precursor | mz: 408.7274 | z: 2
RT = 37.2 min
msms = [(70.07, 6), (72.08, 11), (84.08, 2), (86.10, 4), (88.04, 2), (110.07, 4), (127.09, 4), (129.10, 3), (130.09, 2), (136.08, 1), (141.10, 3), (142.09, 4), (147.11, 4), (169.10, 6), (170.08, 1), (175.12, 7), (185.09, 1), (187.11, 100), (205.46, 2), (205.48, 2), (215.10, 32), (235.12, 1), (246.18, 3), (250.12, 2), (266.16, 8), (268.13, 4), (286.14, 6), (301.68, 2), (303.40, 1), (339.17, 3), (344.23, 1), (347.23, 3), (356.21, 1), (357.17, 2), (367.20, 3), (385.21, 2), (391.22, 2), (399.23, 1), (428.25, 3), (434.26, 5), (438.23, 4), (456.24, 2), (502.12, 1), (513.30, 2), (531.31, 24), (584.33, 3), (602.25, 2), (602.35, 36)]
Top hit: DVAPSTVK - very high
Monoisotopic mass: 815.4389 Da | Share of listed intensity explained: 82% | Cleavages seen: 6 of 7 | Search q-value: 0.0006 | Protein's organism: Homo sapiens | Measured neutral mass: 815.440 Da
Explained peaks:
- a2, 187.11
- y6, 602.35
- b2, 215.10
- y5, 531.31
- imm V, 72.08
- y5++, 266.16
- imm P, 70.07
- b3, 286.14
- internal AP, 169.10
- y4, 434.26
- y1, 147.11
- b3-H2O, 268.13
- y6-H2O, 584.33
- y3, 347.23
- y1-H2O, 129.10
- y2, 246.18
- internal AP-CO, 141.10
- y5-H2O, 513.30
- internal PSTV, 385.21
- a1, 88.04
- imm K-NH3, 84.08
- y1-NH3, 130.09
- y6++, 301.68
- internal PS, 185.09

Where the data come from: Sample organism: Homo sapiens. The enzyme used for digestion was trypsin. The peptide ions were fragmented by HCD; the mass spectrometer was Q Exactive HF.